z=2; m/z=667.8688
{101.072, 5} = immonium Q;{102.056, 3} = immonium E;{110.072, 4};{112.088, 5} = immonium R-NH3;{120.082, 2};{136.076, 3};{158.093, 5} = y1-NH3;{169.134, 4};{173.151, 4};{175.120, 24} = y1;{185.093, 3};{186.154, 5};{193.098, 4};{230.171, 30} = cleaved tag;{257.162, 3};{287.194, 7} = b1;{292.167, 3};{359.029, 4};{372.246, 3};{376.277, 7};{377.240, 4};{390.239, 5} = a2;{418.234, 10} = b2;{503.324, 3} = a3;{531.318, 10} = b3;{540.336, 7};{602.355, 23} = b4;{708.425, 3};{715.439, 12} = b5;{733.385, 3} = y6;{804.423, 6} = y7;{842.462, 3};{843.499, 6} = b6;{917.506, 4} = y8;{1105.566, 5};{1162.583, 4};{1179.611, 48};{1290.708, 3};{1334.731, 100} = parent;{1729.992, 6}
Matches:
1. (tmt)-GMIAIQTSER, probability 0.99
Mods: a TMT 6/10/11-plex tag on the N-terminus
Calculated monoisotopic mass: 1333.7227 Da
Matched intensity: 66%
Bonds covered: 7 of 9
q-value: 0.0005
Protein: DNA gyrase subunit A (gyrA, Q0KDI5)
Protein positions: 787-796
Protein's organism: Cupriavidus necator
Precursor neutral mass: 1333.723 Da
Residues the ladder does not order: T7-E9

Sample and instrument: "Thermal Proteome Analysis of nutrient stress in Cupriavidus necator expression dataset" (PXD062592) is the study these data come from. Source organism: Cupriavidus necator H16. The sample: strain: H16; material: cells. Digestion enzyme: trypsin. Which instrument? Q Exactive. Peaks come from MaxQuant's processed lists, in which most multiply charged fragments are given as 1+.